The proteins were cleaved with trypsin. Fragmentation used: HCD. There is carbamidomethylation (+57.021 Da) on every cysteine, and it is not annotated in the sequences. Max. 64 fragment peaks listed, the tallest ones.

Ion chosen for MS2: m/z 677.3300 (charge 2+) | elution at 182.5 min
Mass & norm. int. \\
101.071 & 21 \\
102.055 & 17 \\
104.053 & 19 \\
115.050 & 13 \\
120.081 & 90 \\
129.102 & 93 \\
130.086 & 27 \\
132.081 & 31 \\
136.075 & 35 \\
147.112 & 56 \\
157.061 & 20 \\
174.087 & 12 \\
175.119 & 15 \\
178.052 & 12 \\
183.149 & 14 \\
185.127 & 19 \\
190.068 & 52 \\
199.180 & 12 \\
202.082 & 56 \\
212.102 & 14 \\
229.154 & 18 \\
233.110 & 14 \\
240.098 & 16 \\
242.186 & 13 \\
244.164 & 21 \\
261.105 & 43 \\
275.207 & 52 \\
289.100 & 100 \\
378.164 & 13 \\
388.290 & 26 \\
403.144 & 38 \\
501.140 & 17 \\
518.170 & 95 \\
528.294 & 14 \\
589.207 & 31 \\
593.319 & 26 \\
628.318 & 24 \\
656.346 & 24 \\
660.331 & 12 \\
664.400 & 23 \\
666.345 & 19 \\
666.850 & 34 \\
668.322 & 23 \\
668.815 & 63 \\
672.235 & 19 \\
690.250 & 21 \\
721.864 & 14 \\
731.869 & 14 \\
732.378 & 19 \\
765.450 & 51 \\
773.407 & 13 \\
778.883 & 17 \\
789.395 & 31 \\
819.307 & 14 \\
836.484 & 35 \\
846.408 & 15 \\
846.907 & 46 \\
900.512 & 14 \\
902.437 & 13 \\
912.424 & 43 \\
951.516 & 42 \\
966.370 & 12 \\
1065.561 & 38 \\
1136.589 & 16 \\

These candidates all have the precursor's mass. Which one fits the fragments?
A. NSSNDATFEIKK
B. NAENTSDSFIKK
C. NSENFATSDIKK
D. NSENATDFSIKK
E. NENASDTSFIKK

Candidate A, NSSNDATFEIKK. Matches (b and y ions) = 10 for A, 5 for B, 5 for C, 5 for D and 5 for E.

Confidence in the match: highly likely
Annotation:
- immonium E, 102.055
- immonium F, 120.081
- y1-H2O, 129.102
- y1-NH3, 130.086
- y1, 147.112
- a2, 174.087
- b2, 202.082
- y2, 275.207
- int. TFE, 378.164
- y3, 388.290
- y5, 664.400
- p-H2O 2+, 668.322
- p-NH3 2+, 668.815
- y6, 765.450
- y7, 836.484
- y8, 951.516
- b9, 966.370
- y9, 1065.561